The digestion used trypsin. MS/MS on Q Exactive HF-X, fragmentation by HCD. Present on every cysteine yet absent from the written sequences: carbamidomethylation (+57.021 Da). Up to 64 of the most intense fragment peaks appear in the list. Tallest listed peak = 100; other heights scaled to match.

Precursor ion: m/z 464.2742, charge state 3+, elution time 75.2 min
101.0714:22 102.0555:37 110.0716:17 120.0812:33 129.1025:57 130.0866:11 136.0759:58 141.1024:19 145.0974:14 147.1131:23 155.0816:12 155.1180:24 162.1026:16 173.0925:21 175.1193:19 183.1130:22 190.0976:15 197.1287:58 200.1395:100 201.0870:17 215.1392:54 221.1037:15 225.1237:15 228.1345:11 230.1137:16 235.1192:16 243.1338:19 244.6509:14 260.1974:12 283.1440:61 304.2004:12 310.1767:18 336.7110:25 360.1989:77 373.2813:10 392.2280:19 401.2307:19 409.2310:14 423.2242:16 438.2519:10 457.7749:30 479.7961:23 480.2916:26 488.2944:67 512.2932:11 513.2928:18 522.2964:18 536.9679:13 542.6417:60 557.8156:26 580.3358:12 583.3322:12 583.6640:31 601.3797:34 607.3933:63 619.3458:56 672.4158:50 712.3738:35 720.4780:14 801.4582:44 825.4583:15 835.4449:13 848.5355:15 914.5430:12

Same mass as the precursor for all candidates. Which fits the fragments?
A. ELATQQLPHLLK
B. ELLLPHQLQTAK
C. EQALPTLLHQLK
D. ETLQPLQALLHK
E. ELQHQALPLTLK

The answer is A, ELATQQLPHLLK. b and y ions matched to peaks: 8 for A, 3 for B, 2 for C, 1 for D and 3 for E.

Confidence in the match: 99%
Ions assigned:
| m/z | ion |
|---|---|
| 147.11 | y1 |
| 260.20 | y2 |
| 373.28 | y3 |
| 607.39 | y5 |
| 304.20 | y5 2+ |
| 720.48 | y6 |
| 848.54 | y7 |
| 243.13 | b2 |
| 129.10 | y1-H2O |
| 130.09 | y1-NH3 |
| 480.29 | y8-NH3 2+ |
| 225.12 | b2-H2O |
| 102.06 | a1 |
| 215.14 | a2 |
| 101.07 | imm. Q |
| 110.07 | imm. H |
Probable co-eluting peptide: NINRLQAEIEALKGQR, charge 4, m/z 464.02; its peaks: y1 175.12, b2 228.13, y3 360.20, y4 488.29, y5 601.38, y6 672.42, y7 801.46, y8 914.54